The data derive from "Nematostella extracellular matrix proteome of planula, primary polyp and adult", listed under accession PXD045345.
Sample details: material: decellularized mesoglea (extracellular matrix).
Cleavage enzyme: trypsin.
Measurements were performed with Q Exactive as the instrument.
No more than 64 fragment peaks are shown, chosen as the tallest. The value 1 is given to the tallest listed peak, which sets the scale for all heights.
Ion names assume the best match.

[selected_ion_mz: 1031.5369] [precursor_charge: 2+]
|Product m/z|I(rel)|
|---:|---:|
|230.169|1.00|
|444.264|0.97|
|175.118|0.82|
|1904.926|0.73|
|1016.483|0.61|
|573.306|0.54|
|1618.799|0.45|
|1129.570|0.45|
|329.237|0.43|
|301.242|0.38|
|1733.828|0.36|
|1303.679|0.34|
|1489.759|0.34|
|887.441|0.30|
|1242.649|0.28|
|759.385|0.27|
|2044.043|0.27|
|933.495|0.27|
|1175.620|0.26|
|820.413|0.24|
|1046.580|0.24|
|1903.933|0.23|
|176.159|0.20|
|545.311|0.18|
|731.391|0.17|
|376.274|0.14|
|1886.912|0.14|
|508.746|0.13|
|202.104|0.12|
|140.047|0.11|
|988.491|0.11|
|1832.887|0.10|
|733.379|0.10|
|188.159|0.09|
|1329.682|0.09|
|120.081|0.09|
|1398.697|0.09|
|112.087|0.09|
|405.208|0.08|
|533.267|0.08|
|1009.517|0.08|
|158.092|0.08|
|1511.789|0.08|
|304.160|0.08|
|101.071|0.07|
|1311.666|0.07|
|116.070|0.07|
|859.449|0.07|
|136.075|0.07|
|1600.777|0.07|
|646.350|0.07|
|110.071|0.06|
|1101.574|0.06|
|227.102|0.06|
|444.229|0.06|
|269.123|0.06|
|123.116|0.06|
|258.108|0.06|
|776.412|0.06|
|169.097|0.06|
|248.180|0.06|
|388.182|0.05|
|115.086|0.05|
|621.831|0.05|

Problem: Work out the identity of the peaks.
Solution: imm Q = 101.071; imm R-NH3 = 112.087; y1-NH3 = 158.092; y1 = 175.118; cleaved tag = 230.169; int(QE) = 258.108; a1 = 301.242; y2 = 304.160; b1 = 329.237; y3-NH3 = 388.182; y3 = 405.208; b2 = 444.264; y4 = 533.267; a3 = 545.311; b3 = 573.306; y5 = 646.350; a4 = 731.391; y6 = 733.379; b4 = 759.385; y7 = 820.413; a5 = 859.449; b5 = 887.441; y8 = 933.495; a6 = 988.491; b6 = 1016.483; y9 = 1046.580; a7 = 1101.574; b7 = 1129.570; y10 = 1175.620; b8 = 1242.649; y11 = 1303.679; b9-H2O = 1311.666; b9 = 1329.682; b10-H2O = 1398.697; y12 = 1489.759; b11-H2O = 1511.789; y13-H2O = 1600.777; y13 = 1618.799; y14 = 1733.828

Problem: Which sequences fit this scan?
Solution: [TMT6plex]-VDEWQEILSSLQTER - confident, 99%

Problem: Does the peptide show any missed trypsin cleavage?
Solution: Zero.

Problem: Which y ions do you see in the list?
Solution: y1, y2, y3, y4, y5, y6, y7, y8, y9, y10, y11, y12, y13 and y14.

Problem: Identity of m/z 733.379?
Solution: The peak at m/z 733.379 belongs to y6, i.e. the last 6 residues (SLQTER), charge 1+.

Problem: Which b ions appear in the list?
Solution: b1, b2, b3, b4, b5, b6, b7, b8 and b9.